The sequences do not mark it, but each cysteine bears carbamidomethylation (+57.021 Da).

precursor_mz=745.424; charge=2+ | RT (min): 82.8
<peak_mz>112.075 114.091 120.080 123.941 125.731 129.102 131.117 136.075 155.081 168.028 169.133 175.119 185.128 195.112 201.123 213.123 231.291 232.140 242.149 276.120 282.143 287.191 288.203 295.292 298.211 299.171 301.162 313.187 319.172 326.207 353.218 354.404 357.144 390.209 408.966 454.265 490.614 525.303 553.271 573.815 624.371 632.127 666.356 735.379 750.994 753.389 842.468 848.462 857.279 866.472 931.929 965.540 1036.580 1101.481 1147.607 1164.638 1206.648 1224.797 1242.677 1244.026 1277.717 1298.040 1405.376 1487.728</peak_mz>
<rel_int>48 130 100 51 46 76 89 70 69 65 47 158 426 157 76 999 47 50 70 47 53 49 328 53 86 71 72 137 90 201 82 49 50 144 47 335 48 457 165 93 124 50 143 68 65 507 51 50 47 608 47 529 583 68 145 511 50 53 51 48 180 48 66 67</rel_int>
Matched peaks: 175.119 y1, 232.140 y2, 319.172 y3, 390.209 y4, 553.271 y5, 666.356 y6, 753.389 y7, 866.472 y8, 965.540 y9, 1036.580 y10, 1164.638 y11, 1277.717 y12, 213.123 b2, 326.207 b3, 454.265 b4, 525.303 b5, 624.371 b6, 301.162 y3-H2O, 735.379 y7-H2O, 848.462 y8-H2O, 1147.607 y11-NH3, 573.815 y11-H2O++, 195.112 b2-H2O, 114.091 a1, 185.128 a2, 298.211 a3, 201.123 internal LS, 242.149 internal IQ, 299.171 internal QAV, 313.187 internal AIQ, 136.075 imm(Y)
Candidate: (+42.01)-VAIQAVLSLYASGR [0.99]
Molecular formula: C67H112N18O20
Share of listed intensity explained: 78%
Backbone bonds with an ion: 12 of 13
Measured neutral mass: 1488.833 Da
Order not shown by the fragments: V1-A2

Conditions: This one is from Homo sapiens. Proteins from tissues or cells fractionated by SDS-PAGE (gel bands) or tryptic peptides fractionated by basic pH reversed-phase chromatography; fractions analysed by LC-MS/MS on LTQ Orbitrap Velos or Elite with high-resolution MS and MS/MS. Precursor fragmentation: HCD.